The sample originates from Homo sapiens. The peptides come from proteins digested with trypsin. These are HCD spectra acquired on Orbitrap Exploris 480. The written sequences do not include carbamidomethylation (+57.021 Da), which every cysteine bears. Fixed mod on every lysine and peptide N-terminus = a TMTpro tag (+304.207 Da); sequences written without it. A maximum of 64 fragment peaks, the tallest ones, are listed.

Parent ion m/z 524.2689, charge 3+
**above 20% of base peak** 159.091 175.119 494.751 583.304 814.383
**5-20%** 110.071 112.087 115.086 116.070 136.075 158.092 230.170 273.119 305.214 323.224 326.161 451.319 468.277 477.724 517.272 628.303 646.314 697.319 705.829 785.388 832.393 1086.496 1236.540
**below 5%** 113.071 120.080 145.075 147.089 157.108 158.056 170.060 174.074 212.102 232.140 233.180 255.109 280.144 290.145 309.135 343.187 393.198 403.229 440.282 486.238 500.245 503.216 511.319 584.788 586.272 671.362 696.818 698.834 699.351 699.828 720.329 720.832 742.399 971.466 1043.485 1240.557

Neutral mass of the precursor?
It is 1569.785 Da, since (m/z − 1.00728) × 3 gives that value.

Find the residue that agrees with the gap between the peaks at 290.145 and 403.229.
gap=113.084; residue=leucine or isoleucine (L/I); residue mass=113.084

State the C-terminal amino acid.
Arginine, written R.

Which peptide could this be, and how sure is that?
YN[+0.9840]WRENLDR
How sure: 99%

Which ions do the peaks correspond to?
y7++ (494.751) | y1 (175.119) | b2 (583.304) | imm(W) (159.091) | y5 (646.314) | imm(Y) (136.075) | y1-NH3 (158.092) | y4 (517.272) | tag ion (305.214) | y6-NH3 (785.388) | imm(R-NH3) (112.087) | b1 (468.277) | y8-NH3 (1086.496) | y2-NH3 (273.119) | y5-H2O (628.303) | y7-NH3++ (486.238) | a1 (440.282) | y2 (290.145) | b6++ (584.788) | y4-NH3 (500.245) | y3 (403.229) | y7-NH3 (971.466) | int. WREN (586.272) | int. WR (343.187) | y1-H2O (157.108) | y6-NH3++ (393.198)

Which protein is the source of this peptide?
Prothrombin (F2, P00734), residues 453 to 461.

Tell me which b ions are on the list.
b1, b2 and b6.